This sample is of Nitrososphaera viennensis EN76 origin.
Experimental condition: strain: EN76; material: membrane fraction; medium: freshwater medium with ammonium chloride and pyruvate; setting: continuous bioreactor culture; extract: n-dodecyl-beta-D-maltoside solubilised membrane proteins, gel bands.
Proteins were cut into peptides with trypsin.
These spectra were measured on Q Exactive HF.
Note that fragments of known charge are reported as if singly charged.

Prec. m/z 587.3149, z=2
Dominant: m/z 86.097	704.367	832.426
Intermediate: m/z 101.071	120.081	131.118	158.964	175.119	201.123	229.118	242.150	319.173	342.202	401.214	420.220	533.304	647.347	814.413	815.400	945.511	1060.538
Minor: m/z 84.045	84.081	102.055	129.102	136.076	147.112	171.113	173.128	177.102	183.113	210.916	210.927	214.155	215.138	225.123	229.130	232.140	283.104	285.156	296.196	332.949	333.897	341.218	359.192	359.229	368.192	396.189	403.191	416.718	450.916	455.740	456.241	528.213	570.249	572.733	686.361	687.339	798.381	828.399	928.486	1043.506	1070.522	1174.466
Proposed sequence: LDLQGNITSGR (firm)
Error: +0.3 ppm | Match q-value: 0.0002 | Observed mass: 1172.615 Da | Order not fixed by the main ion series: none
What each peak is: 84.05 -> imm. Q-NH3, 86.10 -> imm. L/I, 101.07 -> imm. Q, 175.12 -> y1, 201.12 -> a2, 214.16 -> LQ-CO internal, 215.14 -> IT internal, 229.12 -> b2, 232.14 -> y2, 242.15 -> LQ internal, 285.16 -> GNI internal, 319.17 -> y3, 342.20 -> b3, 359.19 -> ITSG internal, 403.19 -> y4-NH3, 416.72 -> y8++, 420.22 -> y4, 533.30 -> y5, 647.35 -> y6, 686.36 -> y7-H2O, 687.34 -> y7-NH3, 704.37 -> y7, 814.41 -> y8-H2O, 815.40 -> y8-NH3, 832.43 -> y8, 928.49 -> y9-NH3, 945.51 -> y9, 1043.51 -> y10-NH3, 1060.54 -> y10